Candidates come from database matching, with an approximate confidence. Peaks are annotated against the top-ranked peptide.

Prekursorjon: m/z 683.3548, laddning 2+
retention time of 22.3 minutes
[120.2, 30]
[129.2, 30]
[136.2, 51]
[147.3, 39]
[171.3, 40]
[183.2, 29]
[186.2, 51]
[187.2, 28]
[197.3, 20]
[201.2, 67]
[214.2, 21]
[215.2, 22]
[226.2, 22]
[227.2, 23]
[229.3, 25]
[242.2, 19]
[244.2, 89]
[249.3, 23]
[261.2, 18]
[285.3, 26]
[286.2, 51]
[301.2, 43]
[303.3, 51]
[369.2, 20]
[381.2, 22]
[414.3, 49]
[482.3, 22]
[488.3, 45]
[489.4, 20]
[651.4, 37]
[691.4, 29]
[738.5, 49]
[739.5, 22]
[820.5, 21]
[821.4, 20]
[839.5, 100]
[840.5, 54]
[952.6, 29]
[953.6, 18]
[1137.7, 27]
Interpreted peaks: 839.5 is y8; 840.5 is y8+i; 136.2 is immonium Y; 286.2 is b3; 414.3 is b4; 738.5 is y7; 488.3 is y5; 171.3 is b2; 147.3 is y1; 651.4 is y6; 129.2 is y1-18; 952.6 is y9; 739.5 is y7+i; 489.4 is y5+i; 242.2 is y2-18; 953.6 is y9+i
Top candidate: LGDQITSYGGNLK
Posterior probability: 0.99
Theoretical neutral mass: 1364.6936 Da
Bond coverage: 8 of 12
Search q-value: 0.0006
Source protein: Basement membrane-specific heparan sulfate proteoglycan core protein isoform X32 (LOC409722, A0A7M7MMJ1)
Organism: Apis mellifera
Observed mass: 1364.695 Da
Specificity: one end was not made by the enzyme
Residues whose order the peaks leave open: L1-G2, G9-L12

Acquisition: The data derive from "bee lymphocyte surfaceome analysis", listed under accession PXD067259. The sample under study is from Apis mellifera. The sample: material: hemocytes; extract: cell-surface tryptic shaving peptides. The proteins had been digested by trypsin. Precursors were fragmented using HCD; instrument: Orbitrap Exploris 240. MS2 resolution: low (0.5 m/z tolerance).